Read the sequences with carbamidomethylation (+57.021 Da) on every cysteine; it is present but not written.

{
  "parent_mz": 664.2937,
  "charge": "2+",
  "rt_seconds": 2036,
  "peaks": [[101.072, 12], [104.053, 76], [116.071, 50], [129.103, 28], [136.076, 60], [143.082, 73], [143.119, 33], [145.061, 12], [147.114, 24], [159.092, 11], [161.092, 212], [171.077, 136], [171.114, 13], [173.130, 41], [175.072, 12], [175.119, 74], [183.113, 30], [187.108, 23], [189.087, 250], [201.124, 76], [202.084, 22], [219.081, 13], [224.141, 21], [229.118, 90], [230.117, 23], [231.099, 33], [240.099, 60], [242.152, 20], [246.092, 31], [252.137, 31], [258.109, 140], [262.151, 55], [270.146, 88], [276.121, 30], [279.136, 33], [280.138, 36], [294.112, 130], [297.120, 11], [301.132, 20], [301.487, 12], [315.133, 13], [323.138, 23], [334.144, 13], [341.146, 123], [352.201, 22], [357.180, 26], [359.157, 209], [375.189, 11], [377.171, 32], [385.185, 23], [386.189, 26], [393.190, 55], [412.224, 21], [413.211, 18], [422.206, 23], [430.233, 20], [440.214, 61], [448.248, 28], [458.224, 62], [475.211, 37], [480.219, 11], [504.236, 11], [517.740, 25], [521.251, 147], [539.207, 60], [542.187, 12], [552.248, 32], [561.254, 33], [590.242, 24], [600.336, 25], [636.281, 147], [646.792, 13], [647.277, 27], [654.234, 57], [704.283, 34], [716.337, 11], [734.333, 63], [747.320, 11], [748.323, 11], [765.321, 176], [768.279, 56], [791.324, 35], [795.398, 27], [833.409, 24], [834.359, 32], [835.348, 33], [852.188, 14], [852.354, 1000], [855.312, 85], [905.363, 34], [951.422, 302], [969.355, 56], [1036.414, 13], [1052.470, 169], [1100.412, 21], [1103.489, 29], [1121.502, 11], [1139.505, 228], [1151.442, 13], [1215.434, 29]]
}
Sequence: TSSTVSEDQMSR
Probability: 99%
Mods: none; Bond coverage: 10 of 11; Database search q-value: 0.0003; Species: Gallus gallus; Neutral mass: 1326.573 Da; Stretches of unproven order: T1-S2
Matched peaks: 101.072 is imm Q; 104.053 is imm M; 161.092 is a2; 171.077 is b2-H2O; 173.130 is TV-CO internal; 175.072 is SS internal; 175.119 is y1; 183.113 is TV-H2O internal; 187.108 is VS internal; 189.087 is b2; 201.124 is TV internal; 219.081 is MS internal; 258.109 is b3-H2O; 262.151 is y2; 276.121 is b3; 359.157 is b4-H2O; 375.189 is SSTV internal; 377.171 is b4; 393.190 is y3; 458.224 is b5-H2O; 521.251 is y4; 561.254 is y10-H2O++; 636.281 is y5; 765.321 is y6; 852.354 is y7; 951.422 is y8; 1052.470 is y9; 1121.502 is y10-H2O; 1139.505 is y10

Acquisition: The sample: organism: Gallus gallus; fraction: high-pH fraction 7. The digesting enzyme was trypsin. Which instrument and fragmentation? Q Exactive and HCD.